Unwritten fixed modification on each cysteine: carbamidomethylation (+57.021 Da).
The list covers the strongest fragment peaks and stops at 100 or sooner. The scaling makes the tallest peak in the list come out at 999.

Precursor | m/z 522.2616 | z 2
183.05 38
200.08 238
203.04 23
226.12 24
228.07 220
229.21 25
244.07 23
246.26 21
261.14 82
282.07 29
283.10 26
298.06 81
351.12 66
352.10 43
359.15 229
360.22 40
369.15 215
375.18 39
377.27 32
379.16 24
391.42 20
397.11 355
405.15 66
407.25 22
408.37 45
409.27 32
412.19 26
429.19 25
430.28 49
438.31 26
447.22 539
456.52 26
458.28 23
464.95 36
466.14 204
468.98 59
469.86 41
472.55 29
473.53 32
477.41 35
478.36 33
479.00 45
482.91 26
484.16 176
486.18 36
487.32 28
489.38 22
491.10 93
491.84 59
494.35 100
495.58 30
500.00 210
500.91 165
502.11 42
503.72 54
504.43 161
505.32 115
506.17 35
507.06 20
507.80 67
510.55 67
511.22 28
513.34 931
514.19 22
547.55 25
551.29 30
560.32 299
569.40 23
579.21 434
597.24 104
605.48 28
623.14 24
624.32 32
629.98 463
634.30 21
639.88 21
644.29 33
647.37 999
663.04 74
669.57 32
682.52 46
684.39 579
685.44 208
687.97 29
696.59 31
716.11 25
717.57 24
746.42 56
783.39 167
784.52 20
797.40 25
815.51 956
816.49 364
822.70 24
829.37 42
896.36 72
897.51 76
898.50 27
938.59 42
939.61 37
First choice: (pyro)-QGEVSIWNK
Posterior probability: 0.99
PTMs: cyclisation to pyroglutamate on the N-terminus; Elemental formula: C47H70N12O15; Precursor error: +0.3 ppm
Peak assignments:
- 244.07: y2-NH3
- 261.14: y2
- 298.06: b3
- 369.15: a4
- 379.16: b4-H2O
- 397.11: b4
- 447.22: y3
- 466.14: b5-H2O
- 484.16: b5
- 513.34: precursor-H2O++
- 560.32: y4
- 579.21: b6-H2O
- 597.24: b6
- 647.37: y5
- 746.42: y6
- 783.39: b7
- 784.52: b7 M+1

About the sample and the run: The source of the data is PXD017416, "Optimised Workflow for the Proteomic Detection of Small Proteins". Species: Bacillus subtilis subsp. subtilis str. 168. Cleaved with trypsin. The spectra were recorded with CID fragmentation. Low-resolution MS/MS; allow 0.5 m/z on fragment masses.